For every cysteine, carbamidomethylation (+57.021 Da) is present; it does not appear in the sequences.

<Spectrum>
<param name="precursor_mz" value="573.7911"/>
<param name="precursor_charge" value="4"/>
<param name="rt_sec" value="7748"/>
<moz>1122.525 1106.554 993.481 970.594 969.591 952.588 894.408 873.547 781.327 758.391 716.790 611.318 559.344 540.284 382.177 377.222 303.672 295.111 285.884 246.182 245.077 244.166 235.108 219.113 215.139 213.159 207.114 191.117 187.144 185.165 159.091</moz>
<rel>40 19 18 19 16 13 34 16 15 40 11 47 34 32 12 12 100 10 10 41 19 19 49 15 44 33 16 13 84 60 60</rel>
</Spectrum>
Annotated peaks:
246.182	y2
377.222	y3
540.284	y4
611.318	y5
758.391	y6
213.159	b2
993.481	b9
1106.554	b10
185.165	a2
382.177	int. FAY
Call: VICGSHPLELLDEAFAYMVK (probable, 90%)
PTMs: only the fixed ones
Formula: C104H162N24O30S2
Matched intensity: 33%
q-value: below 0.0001
Order not shown by the fragments: V1-I2, C3-E9, L11-A14, V19-K20

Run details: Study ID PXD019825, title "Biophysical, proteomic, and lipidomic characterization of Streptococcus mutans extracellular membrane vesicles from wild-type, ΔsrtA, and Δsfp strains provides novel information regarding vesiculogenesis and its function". The sample analysed here came from Streptococcus mutans serotype C. Experimental condition: material: cytoplasmic membrane; medium: Terleckyj defined medium; genotype: wild type. Proteins were cut into peptides with trypsin. Instrument for these spectra: Q Exactive HF.